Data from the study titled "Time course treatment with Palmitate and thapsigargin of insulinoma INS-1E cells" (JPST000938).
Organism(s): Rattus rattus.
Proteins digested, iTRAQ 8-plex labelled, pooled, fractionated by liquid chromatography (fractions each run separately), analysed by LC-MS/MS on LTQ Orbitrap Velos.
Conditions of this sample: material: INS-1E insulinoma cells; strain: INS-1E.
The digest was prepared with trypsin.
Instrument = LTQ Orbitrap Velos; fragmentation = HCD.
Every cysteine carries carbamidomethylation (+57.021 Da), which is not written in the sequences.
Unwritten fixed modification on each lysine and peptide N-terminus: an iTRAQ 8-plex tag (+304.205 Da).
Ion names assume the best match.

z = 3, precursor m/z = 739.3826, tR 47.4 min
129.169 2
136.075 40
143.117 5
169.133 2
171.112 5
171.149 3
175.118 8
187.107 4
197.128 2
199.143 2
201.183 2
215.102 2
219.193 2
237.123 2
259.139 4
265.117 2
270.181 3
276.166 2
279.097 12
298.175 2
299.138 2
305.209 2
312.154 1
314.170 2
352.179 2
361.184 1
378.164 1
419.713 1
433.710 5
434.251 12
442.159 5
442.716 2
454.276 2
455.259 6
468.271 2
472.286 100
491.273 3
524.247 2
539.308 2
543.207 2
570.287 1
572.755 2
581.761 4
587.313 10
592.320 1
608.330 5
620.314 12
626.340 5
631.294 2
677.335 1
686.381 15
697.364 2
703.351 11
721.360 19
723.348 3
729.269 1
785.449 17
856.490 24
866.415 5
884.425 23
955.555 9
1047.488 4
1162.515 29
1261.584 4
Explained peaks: [(175.12, "y1 +R"), (276.17, "y2 +T"), (472.29, "y4 +PV"), (587.31, "y5 +D"), (686.38, "y6 +V"), (785.45, "y7 +V"), (856.49, "y8 +A"), (955.56, "y9 +V"), (434.25, "b1 +E"), (491.27, "b2 +G"), (620.31, "b3 +E"), (721.36, "b4 +T"), (884.43, "b5 +Y"), (1047.49, "b6 +Y"), (1162.52, "b7 +D"), (1261.58, "b8 +V"), (259.14, "y2-NH3"), (454.28, "y4-H2O"), (455.26, "y4-NH3"), (570.29, "y5-NH3"), (703.35, "b4-H2O"), (866.42, "b5-H2O"), (592.32, "a3"), (143.12, "int(VA-CO)"), (169.13, "int(PV-CO)"), (171.11, "int(VA)"), (171.15, "int(VV-CO)"), (187.11, "int(DV-CO)"), (197.13, "int(PV)"), (199.14, "int(VV)"), (215.10, "int(DV)"), (237.12, "int(TY-CO)"), (265.12, "int(TY)"), (270.18, "int(VVA)"), (279.10, "int(YD)"), (298.18, "int(PVT)"), (312.15, "int(VDP)"), (314.17, "int(DVV)"), (378.16, "int(YDV)"), (442.16, "int(YYD)"), (543.21, "int(TYYD)"), (136.08, "immonium Y"), (305.21, "tag ion")]
Best hit: EGETYYDVVAVVDPVTR 99%
PTMs: only the fixed ones
Intensity explained: 89%
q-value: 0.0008